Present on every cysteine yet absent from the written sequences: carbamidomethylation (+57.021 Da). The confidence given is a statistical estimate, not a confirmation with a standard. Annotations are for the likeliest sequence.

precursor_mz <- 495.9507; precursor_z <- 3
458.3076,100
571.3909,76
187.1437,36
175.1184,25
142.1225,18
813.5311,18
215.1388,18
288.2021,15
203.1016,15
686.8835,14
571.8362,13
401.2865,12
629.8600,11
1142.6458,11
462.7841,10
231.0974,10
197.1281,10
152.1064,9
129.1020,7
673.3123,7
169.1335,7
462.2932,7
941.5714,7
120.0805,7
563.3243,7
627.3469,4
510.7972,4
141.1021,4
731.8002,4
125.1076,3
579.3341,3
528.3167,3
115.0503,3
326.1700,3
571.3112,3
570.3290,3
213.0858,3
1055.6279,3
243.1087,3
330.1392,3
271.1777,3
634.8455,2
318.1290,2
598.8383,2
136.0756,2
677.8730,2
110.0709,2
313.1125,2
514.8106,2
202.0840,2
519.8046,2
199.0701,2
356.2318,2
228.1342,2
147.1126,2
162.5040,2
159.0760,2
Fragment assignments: y1 at 175.1184, y2 at 288.2021, y3 at 401.2865, y4 at 458.3076, y5 at 571.3909, y6 at 813.5311, y8 at 1055.6279, y8^2+ at 528.3167, y9 at 1142.6458, y9^2+ at 571.8362, y11^2+ at 686.8835, b2 at 215.1388, b6 at 673.3123, y2-NH3 at 271.1777, y7-NH3^2+ at 462.7841, y8-NH3^2+ at 519.8046, y9-NH3^2+ at 563.3243, y10-H2O^2+ at 627.3469, y11-H2O^2+ at 677.8730, b2-H2O at 197.1281, b3-H2O at 326.1700, a2 at 187.1437, internal-TE-CO at 203.1016, internal-TE-H2O at 213.0858, internal-TE at 231.0974, internal-NQ at 243.1087, internal-TES at 318.1290, internal-SNQ at 330.1392
Peptide call: LTESNQK[GG]LGLLR (0.99)
Modifications: a diglycine remnant of ubiquitin on K7
Elemental formula: C63H112N20O21
Calculated monoisotopic mass: 1484.8311 Da
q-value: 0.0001
From protein: Serine/threonine-protein kinase N1 (Pkn1, P70268)
Position in protein: 260-271
Order taken from the database: N5-Q6

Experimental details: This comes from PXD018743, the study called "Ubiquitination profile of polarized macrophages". Source species: Mus musculus. Sample conditions: material: macrophages; treatment: vehicle (PBS); extract: K-ε-GG ubiquitin remnant peptide enrichment. Enzyme: trypsin. Mass spectrometer: Q Exactive. Fragmentation method: HCD.